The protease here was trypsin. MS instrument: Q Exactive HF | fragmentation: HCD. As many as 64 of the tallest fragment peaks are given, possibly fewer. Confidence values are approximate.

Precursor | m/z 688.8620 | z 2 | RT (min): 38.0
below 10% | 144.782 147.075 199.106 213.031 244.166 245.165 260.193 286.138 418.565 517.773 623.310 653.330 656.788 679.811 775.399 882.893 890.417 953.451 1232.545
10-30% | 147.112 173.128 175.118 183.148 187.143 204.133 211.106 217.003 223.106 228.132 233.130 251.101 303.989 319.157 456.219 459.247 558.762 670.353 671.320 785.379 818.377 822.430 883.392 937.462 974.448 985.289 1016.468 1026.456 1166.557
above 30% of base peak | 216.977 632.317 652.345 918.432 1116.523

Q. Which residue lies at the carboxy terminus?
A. Lysine [K].

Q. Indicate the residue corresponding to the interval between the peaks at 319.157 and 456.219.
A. Spacing 137.062 -> histidine (H), residue mass 137.059.

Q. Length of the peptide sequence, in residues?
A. It has 13 residues.

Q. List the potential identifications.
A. LPTQDGLPVHDGK (99%)

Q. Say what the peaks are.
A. {"147.112": "y1", "183.148": "a2", "204.133": "y2", "286.138": "DGL internal", "319.157": "y3", "456.219": "y4", "623.310": "y12-H2O(2+)", "632.317": "y12(2+)", "652.345": "y6", "822.430": "b8", "937.462": "y9", "1166.557": "y11"}

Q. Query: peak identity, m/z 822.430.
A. Ion b8 is the peak at m/z 822.430: the first 8 residues (LPTQDGLP), charge 1+.

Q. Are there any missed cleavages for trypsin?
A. No missed cleavages.

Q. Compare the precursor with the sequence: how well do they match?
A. Theoretical m/z 688.8621; mass error -0.1 ppm.